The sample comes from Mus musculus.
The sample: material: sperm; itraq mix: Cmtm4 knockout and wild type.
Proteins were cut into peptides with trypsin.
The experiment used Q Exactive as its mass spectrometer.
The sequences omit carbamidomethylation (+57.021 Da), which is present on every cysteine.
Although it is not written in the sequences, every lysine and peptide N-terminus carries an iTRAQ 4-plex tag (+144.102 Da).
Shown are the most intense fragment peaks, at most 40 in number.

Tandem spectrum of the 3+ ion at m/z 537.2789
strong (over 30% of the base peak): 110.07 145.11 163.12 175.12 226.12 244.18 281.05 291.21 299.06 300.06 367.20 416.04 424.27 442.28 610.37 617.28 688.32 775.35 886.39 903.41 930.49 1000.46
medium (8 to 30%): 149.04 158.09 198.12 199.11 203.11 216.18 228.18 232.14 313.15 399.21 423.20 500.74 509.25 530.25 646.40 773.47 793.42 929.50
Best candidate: VPTPAPQSASMSHR [0.99]
Modifications: only the fixed ones
Theoretical neutral mass: 1608.8164 Da
Explained intensity: 64%
Cleavages seen: 10 of 13
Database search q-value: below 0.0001
Residues whose order the peaks leave open: P2-T3, P4-A5, S12-H13
What each peak is:
m/z 175.12: y1
m/z 399.21: y3
m/z 530.25: y4
m/z 617.28: y5
m/z 688.32: y6
m/z 775.35: y7
m/z 903.41: y8
m/z 1000.46: y9
m/z 500.74: y9²⁺
m/z 244.18: b1
m/z 442.28: b3
m/z 610.37: b5
m/z 158.09: y1-NH3
m/z 886.39: y8-NH3
m/z 424.27: b3-H2O
m/z 216.18: a1
m/z 198.12: internal-PQ-CO
m/z 199.11: internal-PT
m/z 226.12: internal-PQ
m/z 313.15: internal-PQS
m/z 367.20: internal-PTPA
m/z 110.07: imm H
m/z 145.11: tag ion